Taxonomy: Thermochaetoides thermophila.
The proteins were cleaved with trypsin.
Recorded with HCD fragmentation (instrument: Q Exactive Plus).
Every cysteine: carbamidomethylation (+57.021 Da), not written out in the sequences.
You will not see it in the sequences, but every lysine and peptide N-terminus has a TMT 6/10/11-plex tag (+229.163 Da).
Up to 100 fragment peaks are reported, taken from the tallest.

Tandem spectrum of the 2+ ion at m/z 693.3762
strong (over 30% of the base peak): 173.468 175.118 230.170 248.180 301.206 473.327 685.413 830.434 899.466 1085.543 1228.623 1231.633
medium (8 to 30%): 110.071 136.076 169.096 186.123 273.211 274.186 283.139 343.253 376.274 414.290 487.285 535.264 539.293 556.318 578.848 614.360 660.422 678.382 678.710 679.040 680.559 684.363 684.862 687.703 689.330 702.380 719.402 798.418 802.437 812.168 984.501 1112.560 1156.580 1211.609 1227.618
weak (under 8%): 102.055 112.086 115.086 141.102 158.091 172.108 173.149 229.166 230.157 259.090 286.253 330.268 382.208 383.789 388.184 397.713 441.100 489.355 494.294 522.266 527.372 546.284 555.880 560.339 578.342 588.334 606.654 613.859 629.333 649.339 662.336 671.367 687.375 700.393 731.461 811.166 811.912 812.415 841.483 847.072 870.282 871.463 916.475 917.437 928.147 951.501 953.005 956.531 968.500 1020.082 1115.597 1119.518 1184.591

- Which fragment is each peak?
  y1 = 175.118; y2 = 274.186; y5 = 556.318; y7 = 798.418; y8 = 899.466; y9 = 1085.543; b1 = 301.206; b2 = 487.285; b3 = 588.334; b4 = 702.380; b5 = 830.434; b7 = 984.501; b8 = 1112.560; y1-17 = 158.091; y5-17 = 539.293; b5-18 = 812.415; a1 = 273.211; a3 = 560.339; a5 = 802.437; precursor-18^2+ = 684.363; precursor-17^2+ = 684.862; QPG internal = 283.139; PGQV internal = 382.208; immonium R-17 = 112.086; tag ion = 230.170

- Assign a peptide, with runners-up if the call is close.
  AWTNQPGQVR, probability 99%